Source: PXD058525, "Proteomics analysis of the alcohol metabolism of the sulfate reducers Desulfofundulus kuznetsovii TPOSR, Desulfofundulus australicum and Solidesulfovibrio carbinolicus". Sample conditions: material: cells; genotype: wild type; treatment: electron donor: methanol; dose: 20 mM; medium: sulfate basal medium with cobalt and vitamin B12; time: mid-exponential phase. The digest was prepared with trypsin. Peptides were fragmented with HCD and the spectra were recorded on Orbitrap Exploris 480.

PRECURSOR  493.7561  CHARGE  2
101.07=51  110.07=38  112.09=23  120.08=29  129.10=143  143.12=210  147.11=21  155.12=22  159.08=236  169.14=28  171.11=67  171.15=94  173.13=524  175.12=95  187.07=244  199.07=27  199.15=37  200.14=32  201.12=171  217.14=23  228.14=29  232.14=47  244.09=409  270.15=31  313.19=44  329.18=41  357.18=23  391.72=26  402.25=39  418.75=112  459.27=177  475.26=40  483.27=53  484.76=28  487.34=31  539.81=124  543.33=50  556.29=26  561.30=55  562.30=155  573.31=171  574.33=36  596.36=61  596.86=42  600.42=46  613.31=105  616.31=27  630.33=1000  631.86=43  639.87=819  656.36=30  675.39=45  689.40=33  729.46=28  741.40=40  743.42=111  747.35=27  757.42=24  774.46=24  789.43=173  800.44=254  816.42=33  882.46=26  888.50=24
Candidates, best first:
1. DAGLGNGGLGR | 99%
Mods: none | Chemical formula: C39H67N15O15 | Bonds covered: 8 of 10 | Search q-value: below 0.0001
Assigned peaks: R-NH3 immonium at 112.09 | internal GL-CO at 143.12 | a2 at 159.08 | internal GL at 171.11 | y1 at 175.12 | b2 at 187.07 | internal GLG at 228.14 | y2 at 232.14 | b3 at 244.09 | a4 at 329.18 | b4 at 357.18 | y4 at 402.25 | y5 at 459.27 | y6-NH3 at 556.29 | y6 at 573.31 | y7-NH3 at 613.31 | y7 at 630.33 | y8 at 743.42 | y9 at 800.44
Likely co-fragmented peptide: VVNISGGVSR, 2+, precursor 494.29. Ions: b2 at 199.15 | b3 at 313.19 | y5 at 475.26 | y6 at 562.30 | y7 at 675.39 | y8 at 789.43 | y9 at 888.50